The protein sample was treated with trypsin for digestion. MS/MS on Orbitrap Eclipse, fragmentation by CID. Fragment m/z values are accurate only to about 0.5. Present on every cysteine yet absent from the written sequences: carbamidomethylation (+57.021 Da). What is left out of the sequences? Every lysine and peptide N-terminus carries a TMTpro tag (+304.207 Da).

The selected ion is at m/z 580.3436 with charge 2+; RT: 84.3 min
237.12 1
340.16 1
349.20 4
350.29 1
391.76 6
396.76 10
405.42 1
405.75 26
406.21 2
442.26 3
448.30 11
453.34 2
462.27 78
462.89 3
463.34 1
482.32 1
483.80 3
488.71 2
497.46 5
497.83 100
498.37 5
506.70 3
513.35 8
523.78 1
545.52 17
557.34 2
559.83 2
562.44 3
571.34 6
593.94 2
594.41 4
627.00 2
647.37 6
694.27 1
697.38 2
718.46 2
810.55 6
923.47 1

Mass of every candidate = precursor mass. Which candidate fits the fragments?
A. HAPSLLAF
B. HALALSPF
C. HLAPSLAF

Result: A, HAPSLLAF. Matched b and y ions per candidate: 14 for A, 11 for B and 9 for C.

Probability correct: 0.99
Fragment annotation: 497.83 b7(2+) | 462.27 b6(2+) | 405.75 b5(2+) | 396.76 b5-18(2+) | 513.35 b2 | 647.37 y6 | 810.55 b5 | 571.34 precursor-18(2+) | 349.20 b4(2+) | 442.26 b1 | 718.46 y7 | 697.38 b4 | 237.12 y2